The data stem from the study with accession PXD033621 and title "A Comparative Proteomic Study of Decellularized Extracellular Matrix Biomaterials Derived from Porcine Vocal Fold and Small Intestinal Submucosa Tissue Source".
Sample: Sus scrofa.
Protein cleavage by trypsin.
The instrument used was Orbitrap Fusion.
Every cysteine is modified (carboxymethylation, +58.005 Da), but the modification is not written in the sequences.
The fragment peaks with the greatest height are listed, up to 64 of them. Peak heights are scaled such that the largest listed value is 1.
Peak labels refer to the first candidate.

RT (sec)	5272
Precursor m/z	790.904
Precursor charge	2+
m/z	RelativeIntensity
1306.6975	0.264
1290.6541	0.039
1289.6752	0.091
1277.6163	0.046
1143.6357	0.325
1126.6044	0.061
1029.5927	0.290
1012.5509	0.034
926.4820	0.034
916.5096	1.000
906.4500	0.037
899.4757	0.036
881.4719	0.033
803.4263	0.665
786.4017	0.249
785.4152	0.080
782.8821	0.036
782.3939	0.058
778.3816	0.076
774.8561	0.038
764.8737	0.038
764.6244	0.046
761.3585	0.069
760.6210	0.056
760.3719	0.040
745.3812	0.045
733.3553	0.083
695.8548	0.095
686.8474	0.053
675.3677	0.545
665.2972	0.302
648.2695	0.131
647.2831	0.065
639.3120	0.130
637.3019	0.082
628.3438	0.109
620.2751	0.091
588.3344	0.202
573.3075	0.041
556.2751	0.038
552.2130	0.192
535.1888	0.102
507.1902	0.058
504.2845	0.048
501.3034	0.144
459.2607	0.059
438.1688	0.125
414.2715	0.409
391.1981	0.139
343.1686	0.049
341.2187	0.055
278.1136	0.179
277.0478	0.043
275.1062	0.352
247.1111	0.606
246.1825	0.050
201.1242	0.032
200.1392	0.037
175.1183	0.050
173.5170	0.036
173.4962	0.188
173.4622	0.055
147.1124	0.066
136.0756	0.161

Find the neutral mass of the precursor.
It comes to 1579.793 Da, via (m/z − 1.00728) × 2.

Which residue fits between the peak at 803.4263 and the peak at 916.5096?
The difference is 113.0833, which corresponds to leucine or isoleucine (L/I), residue mass 113.0841.

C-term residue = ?
Lysine [K].

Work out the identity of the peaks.
147.1124 (y1) | 246.1825 (y2) | 414.2715 (y4) | 501.3034 (y5) | 588.3344 (y6) | 675.3677 (y7) | 803.4263 (y8) | 916.5096 (y9) | 1029.5927 (y10) | 1143.6357 (y11) | 1306.6975 (y12) | 275.1062 (b2) | 438.1688 (b3) | 552.2130 (b4) | 665.2972 (b5) | 778.3816 (b6) | 785.4152 (y8-18) | 786.4017 (y8-17) | 899.4757 (y9-17) | 1126.6044 (y11-17) | 1289.6752 (y12-17) | 535.1888 (b4-17) | 647.2831 (b5-18) | 648.2695 (b5-17) | 760.3719 (b6-18) | 761.3585 (b6-17) | 247.1111 (a2) | 637.3019 (a5) | 782.3939 (precursor-17^2) | 278.1136 (int YN) | 341.2187 (int NLL) | 391.1981 (int IYN) | 504.2845 (int IYNL) | 136.0756 (imm. Y)

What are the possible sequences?
CIYNLLQSSSPAVK [confident, 99%]